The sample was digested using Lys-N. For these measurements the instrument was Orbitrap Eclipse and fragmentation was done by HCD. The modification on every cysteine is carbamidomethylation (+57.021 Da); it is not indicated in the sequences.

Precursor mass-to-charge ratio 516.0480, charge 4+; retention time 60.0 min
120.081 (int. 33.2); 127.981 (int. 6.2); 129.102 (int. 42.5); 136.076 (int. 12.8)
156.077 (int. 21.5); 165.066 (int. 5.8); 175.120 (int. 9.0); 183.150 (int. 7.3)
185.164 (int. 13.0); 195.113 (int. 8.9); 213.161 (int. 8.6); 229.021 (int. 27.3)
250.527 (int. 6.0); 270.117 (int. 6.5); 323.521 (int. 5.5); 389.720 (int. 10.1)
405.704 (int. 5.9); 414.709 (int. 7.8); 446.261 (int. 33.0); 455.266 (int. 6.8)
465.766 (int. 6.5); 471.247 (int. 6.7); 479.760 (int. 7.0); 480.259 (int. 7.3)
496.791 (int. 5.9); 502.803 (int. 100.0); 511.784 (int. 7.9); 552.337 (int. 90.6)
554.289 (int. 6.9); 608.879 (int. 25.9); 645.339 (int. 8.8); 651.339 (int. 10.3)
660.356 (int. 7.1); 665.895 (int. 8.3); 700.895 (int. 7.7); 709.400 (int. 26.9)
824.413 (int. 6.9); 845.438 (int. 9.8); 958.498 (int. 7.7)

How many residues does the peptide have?
17 residues long.

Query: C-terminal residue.
Residue: arginine (R).

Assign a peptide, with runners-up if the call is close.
{"KKCVQSNIVLLTQAFRR": 0.99}

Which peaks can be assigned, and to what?
120.081: imm(F), 129.102: b2++, 175.120: y1, 185.164: int(IV-CO), 213.161: int(IV), 389.720: y6++, 414.709: b7-NH3++, 446.261: y7++, 471.247: b8-NH3++, 479.760: b8++, 480.259: b8++ isotope, 502.803: y8++, 552.337: y9++, 608.879: y10++, 660.356: y5-NH3, 665.895: y11++, 700.895: y12-NH3++, 845.438: b7

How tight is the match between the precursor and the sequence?
theoretical_mz=516.0492; error=-2.3 ppm.

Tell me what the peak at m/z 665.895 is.
m/z 665.895 is labelled y11++, which refers to the last 11 residues (NIVLLTQAFRR), charge 2+.